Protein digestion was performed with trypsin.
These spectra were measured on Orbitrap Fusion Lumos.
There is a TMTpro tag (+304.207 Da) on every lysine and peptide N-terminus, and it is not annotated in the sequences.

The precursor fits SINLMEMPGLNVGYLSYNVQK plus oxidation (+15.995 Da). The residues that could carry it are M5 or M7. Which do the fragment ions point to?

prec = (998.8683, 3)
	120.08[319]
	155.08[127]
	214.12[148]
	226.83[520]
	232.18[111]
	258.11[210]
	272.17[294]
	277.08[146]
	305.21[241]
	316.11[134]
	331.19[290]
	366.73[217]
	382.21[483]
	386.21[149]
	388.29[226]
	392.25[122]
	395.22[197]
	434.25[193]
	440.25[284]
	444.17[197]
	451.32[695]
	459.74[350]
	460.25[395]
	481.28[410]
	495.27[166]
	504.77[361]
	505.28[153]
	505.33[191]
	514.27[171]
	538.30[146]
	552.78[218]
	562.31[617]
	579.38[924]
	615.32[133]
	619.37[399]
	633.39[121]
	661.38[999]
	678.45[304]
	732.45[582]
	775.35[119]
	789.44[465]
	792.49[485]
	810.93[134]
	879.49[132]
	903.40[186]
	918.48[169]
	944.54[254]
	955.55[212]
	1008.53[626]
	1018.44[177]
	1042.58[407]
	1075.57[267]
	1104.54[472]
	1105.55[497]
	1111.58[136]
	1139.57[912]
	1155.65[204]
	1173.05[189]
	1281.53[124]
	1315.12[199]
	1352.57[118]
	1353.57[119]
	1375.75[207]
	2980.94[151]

ion(s): b(5) at 879.49 and b(6) at 1008.53 | fits: M5 | does not fit: M7. The position is M5, as in SINLM[Oxidation]EMPGLNVGYLSYNVQK.

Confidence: very high
What each peak is: 579.38 (y(2)), 1139.57 (b(7)), 451.32 (y(1)), 1008.53 (b(6)), 732.45 (b(4)), 792.49 (y(4)), 382.21 (int. PGLN), 481.28 (int. PGLNV), 1042.58 (y(6)), 619.37 (b(3)), 678.45 (y(3)), 1075.57 (b(7)-CH4SO), 944.54 (b(6)-CH4SO), 305.21 (tag ion), 955.55 (y(5)), 1375.75 (y(9)), 505.33 (b(2)), 538.30 (int. PGLNVG), 1111.58 (a(7)), 879.49 (b(5)), 392.25 (b(1))